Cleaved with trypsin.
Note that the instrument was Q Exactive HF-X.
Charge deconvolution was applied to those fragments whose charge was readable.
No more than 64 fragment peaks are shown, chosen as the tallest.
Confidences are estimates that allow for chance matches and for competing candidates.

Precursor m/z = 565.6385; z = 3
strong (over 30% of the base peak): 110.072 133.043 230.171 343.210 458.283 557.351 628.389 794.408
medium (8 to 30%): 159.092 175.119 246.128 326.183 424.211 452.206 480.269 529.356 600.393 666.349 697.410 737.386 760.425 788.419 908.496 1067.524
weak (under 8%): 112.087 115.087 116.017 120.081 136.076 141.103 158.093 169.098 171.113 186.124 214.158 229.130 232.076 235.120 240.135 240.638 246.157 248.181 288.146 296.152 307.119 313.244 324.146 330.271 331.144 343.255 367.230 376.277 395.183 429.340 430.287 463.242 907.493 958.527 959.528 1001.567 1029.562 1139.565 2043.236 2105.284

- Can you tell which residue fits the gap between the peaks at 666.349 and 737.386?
  Delta = 71.037; match: alanine (A) (residue mass 71.037).

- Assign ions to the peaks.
  y1	175.119
y2	246.157
y3	343.210
y4	480.269
y4++	240.638
y5	666.349
y6	737.386
y7	794.408
y8	907.493
y9	1067.524
b1	458.283
b2	557.351
b3	628.389
b4	788.419
b6	958.527
b7	1029.562
y1-NH3	158.093
y2-NH3	229.130
y3-NH3	326.183
y4-NH3	463.242
a1	430.287
a2	529.356
a3	600.393
a4	760.425
a7	1001.567
internal PA-CO	141.103
internal PA	169.098
internal VA	171.113
internal AC(cam)	232.076
internal HP	235.120
internal WH-CO	296.152
internal WH	324.146
internal VAC(cam)	331.144
internal AWH	395.183
internal GAWH	452.206
H immonium	110.072
R-NH3 immonium	112.087
C(cam) immonium	133.043
W immonium	159.092
tag ion	230.171

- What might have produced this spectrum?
  (tmt)-K(succ)VAC(cam)IGAWHPAR
ID confidence: good, 90%
Competing matches: n/a

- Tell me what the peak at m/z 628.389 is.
  The signal at m/z 628.389 corresponds to b3, namely the first 3 residues (KVA), charge 1+.

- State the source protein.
  Large ribosomal subunit protein uL3 (RPL3, P39023), residues 250 to 261; it is shared, with other genes numbering 1.

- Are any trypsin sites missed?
  Zero.